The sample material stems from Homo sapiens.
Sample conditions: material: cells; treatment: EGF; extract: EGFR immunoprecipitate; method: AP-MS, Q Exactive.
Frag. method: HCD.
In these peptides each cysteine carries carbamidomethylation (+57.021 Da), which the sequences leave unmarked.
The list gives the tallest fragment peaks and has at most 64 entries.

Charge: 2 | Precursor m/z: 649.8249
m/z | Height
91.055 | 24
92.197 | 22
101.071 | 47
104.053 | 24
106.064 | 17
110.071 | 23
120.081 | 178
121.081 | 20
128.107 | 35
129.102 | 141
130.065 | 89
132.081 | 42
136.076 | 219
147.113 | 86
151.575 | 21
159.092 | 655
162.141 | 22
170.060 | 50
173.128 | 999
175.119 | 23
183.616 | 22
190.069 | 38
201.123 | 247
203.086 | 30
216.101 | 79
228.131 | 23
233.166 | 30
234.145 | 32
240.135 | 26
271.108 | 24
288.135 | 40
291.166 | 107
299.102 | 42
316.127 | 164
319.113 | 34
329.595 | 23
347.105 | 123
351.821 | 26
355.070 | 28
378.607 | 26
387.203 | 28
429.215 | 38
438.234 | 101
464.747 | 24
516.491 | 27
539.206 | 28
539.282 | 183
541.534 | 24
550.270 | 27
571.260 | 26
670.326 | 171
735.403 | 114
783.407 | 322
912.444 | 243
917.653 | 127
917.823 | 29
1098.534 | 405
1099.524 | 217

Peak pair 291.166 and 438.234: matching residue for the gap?
Gap of 147.068 observed, consistent with residue mass 147.068 for phenylalanine (F).

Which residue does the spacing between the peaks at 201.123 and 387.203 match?
The residue matching the gap of 186.080 is tryptophan (W), residue mass 186.079.

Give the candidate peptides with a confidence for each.
TVWELMTFGSK 99%

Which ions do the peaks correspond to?
104.053: imm(M), 120.081: imm(F), 129.102: y1-H2O, 147.113: y1, 159.092: imm(W), 173.128: a2, 201.123: b2, 234.145: y2, 288.135: internal WE-CO, 291.166: y3, 316.127: internal WE, 387.203: b3, 429.215: internal WEL, 438.234: y4, 539.282: y5, 670.326: y6, 783.407: y7, 912.444: y8, 1098.534: y9

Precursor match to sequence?
Error in ppm: -1.9 (calculated m/z 649.8261).

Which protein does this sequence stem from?
Epidermal growth factor receptor (EGFR, P00533), residues 903 to 913.

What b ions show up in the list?
b2 and b3.

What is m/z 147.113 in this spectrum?
The annotation at m/z 147.113 is y1, which stands for the last residue (K), charge 1+.